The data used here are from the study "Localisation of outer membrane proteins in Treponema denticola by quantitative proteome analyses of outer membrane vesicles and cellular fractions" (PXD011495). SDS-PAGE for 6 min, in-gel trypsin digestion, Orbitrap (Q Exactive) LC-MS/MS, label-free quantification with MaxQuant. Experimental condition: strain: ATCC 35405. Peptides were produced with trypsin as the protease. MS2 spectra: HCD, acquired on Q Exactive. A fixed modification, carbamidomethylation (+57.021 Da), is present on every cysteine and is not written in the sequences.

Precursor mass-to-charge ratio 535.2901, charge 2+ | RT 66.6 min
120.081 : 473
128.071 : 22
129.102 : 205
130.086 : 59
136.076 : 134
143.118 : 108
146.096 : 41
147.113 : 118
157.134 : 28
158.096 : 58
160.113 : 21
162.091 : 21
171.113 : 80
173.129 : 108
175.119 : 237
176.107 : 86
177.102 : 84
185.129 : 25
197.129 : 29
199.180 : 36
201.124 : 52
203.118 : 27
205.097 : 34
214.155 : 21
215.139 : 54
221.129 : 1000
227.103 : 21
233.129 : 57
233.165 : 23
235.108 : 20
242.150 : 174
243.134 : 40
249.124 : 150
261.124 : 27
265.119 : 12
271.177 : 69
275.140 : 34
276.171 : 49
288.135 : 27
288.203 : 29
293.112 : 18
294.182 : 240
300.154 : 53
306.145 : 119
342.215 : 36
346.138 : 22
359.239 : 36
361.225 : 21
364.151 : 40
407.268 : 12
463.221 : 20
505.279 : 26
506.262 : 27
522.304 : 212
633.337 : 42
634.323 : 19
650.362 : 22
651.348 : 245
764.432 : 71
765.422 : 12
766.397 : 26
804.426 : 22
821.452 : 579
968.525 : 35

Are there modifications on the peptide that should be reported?
No modifications to list.

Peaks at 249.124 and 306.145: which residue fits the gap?
The difference is 57.021, which corresponds to glycine (G), residue mass 57.021.

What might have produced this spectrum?
TFGIEYAIR
Match probability: 99%
Other possibilities: n/a

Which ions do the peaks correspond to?
imm. F 120.081, imm. Y 136.076, int. GI-CO 143.118, int. AI-CO 157.134, int. GI 171.113, y1+ 175.119, int. FG-CO 177.102, int. AI 185.129, int. FG 205.097, int. IE-CO 215.139, a2+ 221.129, int. YA 235.108, int. IE 243.134, b2+ 249.124, int. EY-CO 265.119, y2-NH3+ 271.177, b3-H2O+ 288.135, y2+ 288.203, int. EY 293.112, int. GIE 300.154, b3+ 306.145, y3-NH3+ 342.215, int. EYA-H2O 346.138, y3+ 359.239, int. EYA 364.151, int. GIEY 463.221, y4-NH3+ 505.279, y4+ 522.304, y5-H2O+ 633.337, y5-NH3+ 634.323, y5+ 651.348, y6+ 764.432, y7-NH3+ 804.426, y7+ 821.452, y8+ 968.525

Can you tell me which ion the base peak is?
The signal at m/z 221.129 corresponds to a2+, namely the first 2 residues (TF), charge 1+, minus CO.